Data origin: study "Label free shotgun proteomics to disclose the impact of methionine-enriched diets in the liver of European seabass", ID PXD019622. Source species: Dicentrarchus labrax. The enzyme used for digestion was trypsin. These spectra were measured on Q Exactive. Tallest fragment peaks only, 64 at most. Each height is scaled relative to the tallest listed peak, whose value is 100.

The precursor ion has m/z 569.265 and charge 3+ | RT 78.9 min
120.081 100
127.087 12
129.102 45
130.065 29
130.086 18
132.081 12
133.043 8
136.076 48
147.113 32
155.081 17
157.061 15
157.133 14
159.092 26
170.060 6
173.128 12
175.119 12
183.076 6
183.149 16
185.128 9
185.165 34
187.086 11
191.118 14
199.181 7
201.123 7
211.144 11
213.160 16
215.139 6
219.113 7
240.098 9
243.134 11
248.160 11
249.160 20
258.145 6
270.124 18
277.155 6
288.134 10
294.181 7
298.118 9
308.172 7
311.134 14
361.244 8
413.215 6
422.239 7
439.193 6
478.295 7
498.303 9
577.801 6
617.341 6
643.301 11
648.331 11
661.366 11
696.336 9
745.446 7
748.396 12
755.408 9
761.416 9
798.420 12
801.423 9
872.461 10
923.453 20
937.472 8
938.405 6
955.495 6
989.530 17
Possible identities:
1) EWGPSC[Carbamidomethyl]PHSFVGAFK | 90%
Modified residues: carbamidomethylation on C6 | Bond coverage: 4 of 14 | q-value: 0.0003 | Source protein: Chromosome 1 open reading frame 50 (cunh1orf50, E6ZGA2) | Protein positions: 129-143 | Precursor neutral mass: 1704.773 Da | Residues the ladder does not order: E1-H8, S9-V11, G12-A13
Identified fragments: 147.113 y1 | 294.181 y2 | 422.239 y4 | 755.408 y7 | 129.102 y1-H2O | 130.086 y1-NH3 | 277.155 y2-NH3 | 298.118 b2-H2O | 288.134 a2 | 120.081 Imm-F | 133.043 Imm-C(cam) | 159.092 Imm-W